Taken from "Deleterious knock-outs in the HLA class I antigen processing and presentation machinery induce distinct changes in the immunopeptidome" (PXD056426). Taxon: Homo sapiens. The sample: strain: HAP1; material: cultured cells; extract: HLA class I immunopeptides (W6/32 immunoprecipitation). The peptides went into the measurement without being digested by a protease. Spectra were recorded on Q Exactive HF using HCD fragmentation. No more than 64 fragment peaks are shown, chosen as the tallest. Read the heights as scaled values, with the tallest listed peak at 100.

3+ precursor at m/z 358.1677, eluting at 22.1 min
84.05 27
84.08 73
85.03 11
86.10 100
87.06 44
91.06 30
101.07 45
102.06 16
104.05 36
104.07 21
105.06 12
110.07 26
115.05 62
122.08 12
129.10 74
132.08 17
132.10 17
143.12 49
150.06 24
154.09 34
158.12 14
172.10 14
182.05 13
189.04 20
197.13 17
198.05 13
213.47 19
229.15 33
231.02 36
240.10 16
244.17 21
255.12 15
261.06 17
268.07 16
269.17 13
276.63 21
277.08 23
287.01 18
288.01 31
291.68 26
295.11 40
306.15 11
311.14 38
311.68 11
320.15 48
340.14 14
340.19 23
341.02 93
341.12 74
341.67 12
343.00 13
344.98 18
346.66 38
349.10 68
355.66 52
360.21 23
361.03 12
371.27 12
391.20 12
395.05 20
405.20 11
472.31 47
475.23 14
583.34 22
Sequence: REEHSAVNM [98%]
Molecular formula: C42H69N15O16S
Calculated mass: 1071.4767 Da
Error: +4.2 ppm
Intensity explained: 21%
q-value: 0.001
From protein: DNA-directed RNA polymerase I subunit RPA2 (POLR1B, Q9H9Y6)
Taxon: Homo sapiens
Observed mass: 1071.481 Da
Order not shown by the fragments: R1-H4
Fragment ions:
150.06  y1
276.63  b4 2+
320.15  b5 2+
355.66  b6 2+
405.20  b7 2+
311.14  b5-H2O 2+
346.66  b6-H2O 2+
84.05  Imm-E-H2O
87.06  Imm-N
102.06  Imm-E
104.05  Imm-M
110.07  Imm-H